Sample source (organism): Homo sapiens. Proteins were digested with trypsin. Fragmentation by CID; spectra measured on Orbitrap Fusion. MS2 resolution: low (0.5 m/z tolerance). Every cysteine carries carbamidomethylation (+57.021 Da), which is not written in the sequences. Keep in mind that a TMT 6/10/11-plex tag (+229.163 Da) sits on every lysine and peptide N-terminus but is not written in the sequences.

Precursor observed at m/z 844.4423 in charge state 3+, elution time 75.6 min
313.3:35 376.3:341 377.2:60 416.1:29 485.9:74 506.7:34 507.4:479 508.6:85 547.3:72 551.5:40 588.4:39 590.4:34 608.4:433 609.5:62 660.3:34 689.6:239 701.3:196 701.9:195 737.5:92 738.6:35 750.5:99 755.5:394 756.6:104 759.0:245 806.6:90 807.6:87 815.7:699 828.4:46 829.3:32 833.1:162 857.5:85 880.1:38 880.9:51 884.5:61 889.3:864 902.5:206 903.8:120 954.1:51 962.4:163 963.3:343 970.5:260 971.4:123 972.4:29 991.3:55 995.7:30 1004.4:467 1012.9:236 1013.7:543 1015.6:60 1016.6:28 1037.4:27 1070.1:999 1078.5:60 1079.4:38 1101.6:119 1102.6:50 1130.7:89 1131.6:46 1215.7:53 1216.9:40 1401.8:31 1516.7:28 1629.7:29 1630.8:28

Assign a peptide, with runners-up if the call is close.
TAADTPAIMNWDLFFTMK
ID confidence: 0.99
Alternative assignments: -

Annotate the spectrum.
376.3 [y1+] | 507.4 [y2+] | 608.4 [y3+] | 755.5 [y4+] | 902.5 [y5+] | 1015.6 [y6+] | 1130.7 [y7+] | 588.4 [b4+] | 857.5 [b7+] | 970.5 [b8+] | 1101.6 [b9+] | 551.5 [b9++] | 1215.7 [b10+] | 1401.8 [b11+] | 701.3 [b11++] | 1516.7 [b12+] | 759.0 [b12++] | 1629.7 [b13+] | 815.7 [b13++] | 889.3 [b14++] | 962.4 [b15++] | 1012.9 [b16++] | 1078.5 [b17++] | 590.4 [y3-H2O+] | 737.5 [y4-H2O+] | 884.5 [y5-H2O+] | 806.6 [b13-H2O++] | 880.1 [b14-H2O++] | 377.2 [y1+ iso1] | 609.5 [y3+ iso1] | 738.6 [y4-H2O+ iso1] | 756.6 [y4+ iso1] | 971.4 [b8+ iso1] | 1016.6 [y6+ iso1] | 1102.6 [b9+ iso1] | 1131.6 [y7+ iso1] | 1630.8 [b13+ iso1]

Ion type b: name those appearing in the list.
b4, b7, b8, b9, b10, b11, b12, b13, b14, b15, b16 and b17.